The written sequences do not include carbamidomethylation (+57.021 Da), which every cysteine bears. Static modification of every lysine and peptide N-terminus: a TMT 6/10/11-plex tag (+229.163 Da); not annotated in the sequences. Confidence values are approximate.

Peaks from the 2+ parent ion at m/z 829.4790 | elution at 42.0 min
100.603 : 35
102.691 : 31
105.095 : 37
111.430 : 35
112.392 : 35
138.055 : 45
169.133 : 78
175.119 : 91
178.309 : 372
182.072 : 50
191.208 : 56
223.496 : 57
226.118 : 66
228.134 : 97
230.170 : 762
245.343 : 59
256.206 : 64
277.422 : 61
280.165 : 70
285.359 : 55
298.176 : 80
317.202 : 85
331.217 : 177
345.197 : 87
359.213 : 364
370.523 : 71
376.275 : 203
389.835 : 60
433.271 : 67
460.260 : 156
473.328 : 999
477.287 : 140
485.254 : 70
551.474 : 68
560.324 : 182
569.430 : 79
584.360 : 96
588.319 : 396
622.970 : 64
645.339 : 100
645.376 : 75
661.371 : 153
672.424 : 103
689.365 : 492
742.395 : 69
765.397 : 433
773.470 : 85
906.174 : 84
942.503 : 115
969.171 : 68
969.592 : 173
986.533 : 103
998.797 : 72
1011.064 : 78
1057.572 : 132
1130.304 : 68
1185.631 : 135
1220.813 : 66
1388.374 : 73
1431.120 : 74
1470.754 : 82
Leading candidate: ETQTPVTAQPK
Confidence: 0.99
Not ruled out: none
PTMs: only the fixed ones | Chemical formula: C67[13C]8H126N16[15N]2O23 | Explained intensity: 58% | Cleavages seen: 9 of 10 | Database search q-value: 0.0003 | From protein: Cytoplasmic dynein 1 intermediate chain 2 (Dync1i2, O88487) | Taxon: Mus musculus | Residues whose order the peaks leave open: P5-V6
Peaks accounted for:
m/z 226.118: int(QP)
m/z 230.170: intact tag
m/z 280.165: int(TPV-H2O)
m/z 298.176: int(TPV)
m/z 331.217: a1+
m/z 359.213: b1+
m/z 376.275: y1+
m/z 460.260: b2+
m/z 473.328: y2+
m/z 560.324: a3+
m/z 584.360: y3-NH3+
m/z 588.319: b3+
m/z 661.371: a4+
m/z 672.424: y4+
m/z 689.365: b4+
m/z 773.470: y5+
m/z 969.592: y7+
m/z 986.533: b7+
m/z 1057.572: b8+
m/z 1185.631: b9+

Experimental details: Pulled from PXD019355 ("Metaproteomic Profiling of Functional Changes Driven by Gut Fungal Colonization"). Material from Mus musculus was analysed. Recorded for this sample: material: jejunal tissue. Enzyme: trypsin. The measurements used Orbitrap Fusion Lumos as the mass spectrometer and HCD for fragmentation.